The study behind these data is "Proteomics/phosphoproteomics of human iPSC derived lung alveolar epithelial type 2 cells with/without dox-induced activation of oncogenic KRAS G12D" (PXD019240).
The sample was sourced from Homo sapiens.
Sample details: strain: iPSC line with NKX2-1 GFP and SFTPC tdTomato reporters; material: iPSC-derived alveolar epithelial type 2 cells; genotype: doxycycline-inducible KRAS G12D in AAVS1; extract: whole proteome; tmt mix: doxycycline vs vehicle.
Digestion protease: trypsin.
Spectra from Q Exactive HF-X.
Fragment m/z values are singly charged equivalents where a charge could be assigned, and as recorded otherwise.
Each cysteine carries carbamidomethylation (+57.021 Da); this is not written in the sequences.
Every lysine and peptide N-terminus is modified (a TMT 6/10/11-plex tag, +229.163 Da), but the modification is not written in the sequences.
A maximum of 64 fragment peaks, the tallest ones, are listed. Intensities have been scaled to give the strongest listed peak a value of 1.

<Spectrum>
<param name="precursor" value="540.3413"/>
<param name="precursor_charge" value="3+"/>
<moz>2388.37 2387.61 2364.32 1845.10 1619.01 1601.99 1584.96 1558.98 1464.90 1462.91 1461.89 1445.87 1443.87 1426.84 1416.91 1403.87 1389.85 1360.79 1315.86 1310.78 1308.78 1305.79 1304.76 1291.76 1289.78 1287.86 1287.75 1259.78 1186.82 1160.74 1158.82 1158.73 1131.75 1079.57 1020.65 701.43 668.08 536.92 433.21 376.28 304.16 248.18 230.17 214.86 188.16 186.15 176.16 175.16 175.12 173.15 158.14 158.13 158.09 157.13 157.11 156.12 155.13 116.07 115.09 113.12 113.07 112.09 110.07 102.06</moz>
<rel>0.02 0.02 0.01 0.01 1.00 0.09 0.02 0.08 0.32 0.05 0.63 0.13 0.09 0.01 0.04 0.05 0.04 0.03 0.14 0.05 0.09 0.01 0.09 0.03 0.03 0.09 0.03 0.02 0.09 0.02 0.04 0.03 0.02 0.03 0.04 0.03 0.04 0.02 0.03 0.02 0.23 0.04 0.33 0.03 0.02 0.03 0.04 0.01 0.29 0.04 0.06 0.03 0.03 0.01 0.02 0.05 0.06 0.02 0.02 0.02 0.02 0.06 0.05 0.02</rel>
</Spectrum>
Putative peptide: KKLEEER (prob. 0.60) or KKIEEER (prob. 0.30)
Identified fragments for the leading candidate: parent = 1619.01 | intact tag = 230.17 | y1 = 175.12 | y2 = 304.16 | b5 = 1315.86 | b4 = 1186.82 | a5 = 1287.86 | R-NH3 immonium = 112.09 | a4 = 1158.82 | y3 = 433.21 | y1-NH3 = 158.09 | E immonium = 102.06 | y1-H2O = 157.11